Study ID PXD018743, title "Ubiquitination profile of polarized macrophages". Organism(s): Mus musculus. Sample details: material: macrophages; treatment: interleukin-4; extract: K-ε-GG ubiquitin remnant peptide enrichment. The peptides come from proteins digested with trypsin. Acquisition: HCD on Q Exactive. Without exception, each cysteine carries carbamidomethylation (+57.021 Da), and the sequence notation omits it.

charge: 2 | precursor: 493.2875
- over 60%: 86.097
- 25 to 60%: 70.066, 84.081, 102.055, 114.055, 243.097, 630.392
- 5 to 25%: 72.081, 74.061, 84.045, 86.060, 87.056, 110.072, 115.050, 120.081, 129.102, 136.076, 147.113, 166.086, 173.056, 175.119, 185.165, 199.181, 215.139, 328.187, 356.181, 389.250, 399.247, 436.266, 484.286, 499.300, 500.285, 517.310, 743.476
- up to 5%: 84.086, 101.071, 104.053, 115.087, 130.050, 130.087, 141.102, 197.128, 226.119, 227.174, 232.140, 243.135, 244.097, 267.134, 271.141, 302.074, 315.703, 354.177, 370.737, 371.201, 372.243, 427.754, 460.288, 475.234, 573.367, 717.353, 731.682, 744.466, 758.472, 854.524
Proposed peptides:
1. (+42.01)-AELIQK(+114.04)K: possible
2. (+42.01)-AEILQK(+114.04)K: possible
These differ only by I and L, which have the same mass.
Assigned peaks (first sequence): Imm-E-H2O (84.045) | Imm-K-NH3 (84.081) | a1 (86.060) | Imm-L/I (86.097) | Imm-Q (101.071) | Imm-E (102.055) | b1 (114.055) | y1-H2O (129.102) | y1-NH3 (130.087) | y1 (147.113) | int LI-CO (199.181) | int EL-CO (215.139) | int LI (227.174) | b2 (243.097) | int EL (243.135) | y4^2 (315.703) | a3 (328.187) | b3 (356.181) | int QK(+114.04) (371.201) | y5^2 (372.243) | y2 (389.250) | y6-H2O^2 (427.754) | prec-H2O^2 (484.286) | y3-H2O (499.300) | y3-NH3 (500.285) | y3 (517.310) | y4 (630.392) | y5 (743.476)